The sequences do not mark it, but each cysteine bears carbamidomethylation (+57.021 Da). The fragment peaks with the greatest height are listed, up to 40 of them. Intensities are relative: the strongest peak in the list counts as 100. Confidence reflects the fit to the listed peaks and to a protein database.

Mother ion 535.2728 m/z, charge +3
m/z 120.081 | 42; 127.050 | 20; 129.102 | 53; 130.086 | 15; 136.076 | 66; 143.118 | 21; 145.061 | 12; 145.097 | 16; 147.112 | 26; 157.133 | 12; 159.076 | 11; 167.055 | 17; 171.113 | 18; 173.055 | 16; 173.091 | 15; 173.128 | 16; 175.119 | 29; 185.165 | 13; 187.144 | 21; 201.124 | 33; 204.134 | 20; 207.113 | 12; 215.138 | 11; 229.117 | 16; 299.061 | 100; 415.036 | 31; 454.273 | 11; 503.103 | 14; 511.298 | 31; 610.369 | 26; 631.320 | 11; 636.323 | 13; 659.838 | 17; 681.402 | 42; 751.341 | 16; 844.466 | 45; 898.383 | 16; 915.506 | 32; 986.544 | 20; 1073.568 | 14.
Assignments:
m/z 147.112: y_1+ +K
m/z 204.134: y_2+ +G
m/z 454.273: y_4+ +HL
m/z 511.298: y_5+ +G
m/z 610.369: y_6+ +V
m/z 681.402: y_7+ +A
m/z 844.466: y_8+ +Y
m/z 915.506: y_9+ +A
m/z 986.544: y_10+ +A
m/z 1073.568: y_11+ +S
m/z 631.320: y_13++ +ST
m/z 659.838: y_14++ +G
m/z 173.055: b_2+ +GD
m/z 129.102: y_1-H2O+
m/z 130.086: y_1-NH3+
m/z 145.061: a_2+
m/z 143.118: int IG-CO
m/z 159.076: int SA
m/z 171.113: int IG
m/z 201.124: int DI-CO
m/z 229.117: int DI
m/z 136.076: immonium Y
Sequences that fit:
  GDIGSTSAAYAVGHLGK: 99%
Modified residues: none; Elemental formula: C69H110N20O24; Bond coverage: 13 of 16; Precursor neutral mass: 1602.797 Da

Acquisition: The digesting enzyme was trypsin.